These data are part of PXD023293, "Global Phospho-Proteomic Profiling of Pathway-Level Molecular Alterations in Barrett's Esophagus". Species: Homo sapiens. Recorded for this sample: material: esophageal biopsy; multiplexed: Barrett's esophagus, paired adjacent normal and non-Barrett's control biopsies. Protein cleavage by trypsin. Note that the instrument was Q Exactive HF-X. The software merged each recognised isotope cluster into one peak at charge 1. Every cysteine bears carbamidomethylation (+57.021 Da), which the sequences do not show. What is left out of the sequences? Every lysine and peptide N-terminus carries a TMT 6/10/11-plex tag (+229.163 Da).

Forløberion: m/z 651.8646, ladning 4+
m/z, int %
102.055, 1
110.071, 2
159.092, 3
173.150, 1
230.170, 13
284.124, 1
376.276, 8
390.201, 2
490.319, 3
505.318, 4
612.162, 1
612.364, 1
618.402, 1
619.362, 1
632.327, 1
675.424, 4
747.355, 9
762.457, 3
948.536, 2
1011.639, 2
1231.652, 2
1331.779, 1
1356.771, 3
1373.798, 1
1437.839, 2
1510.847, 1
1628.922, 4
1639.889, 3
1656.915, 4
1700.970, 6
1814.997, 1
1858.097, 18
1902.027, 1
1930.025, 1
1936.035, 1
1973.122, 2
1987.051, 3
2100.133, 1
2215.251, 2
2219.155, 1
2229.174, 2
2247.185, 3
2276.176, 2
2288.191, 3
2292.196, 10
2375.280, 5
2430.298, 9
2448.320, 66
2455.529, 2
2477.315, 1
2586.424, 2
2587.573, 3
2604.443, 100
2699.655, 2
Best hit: CIEDIKRPGEWSGLEK (very strong, 99%)
Mods: only the fixed ones; Monoisotopic mass: 2603.4350 Da; Explained intensity: 61%; Cleavages seen: 10 of 15; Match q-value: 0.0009
Annotation:
mz,ion
102.055,imm E
159.092,imm W
230.170,whole tag
284.124,internal PGE
376.276,y(1)
390.201,b(1)
505.318,y(2)
618.402,y(3)
632.327,b(3)
675.424,y(4)
747.355,b(4)
762.457,y(5)
948.536,y(6)
1231.652,y(9)
1356.771,b(7)-NH3
1373.798,b(7)
1510.847,b(9)-NH3
1628.922,a(10)
1639.889,b(10)-NH3
1656.915,b(10)
1858.097,y(12)
1902.027,a(12)
1930.025,b(12)
1973.122,y(13)
1987.051,b(13)
2100.133,b(14)
2215.251,y(15)
2229.174,b(15)
2604.443,prec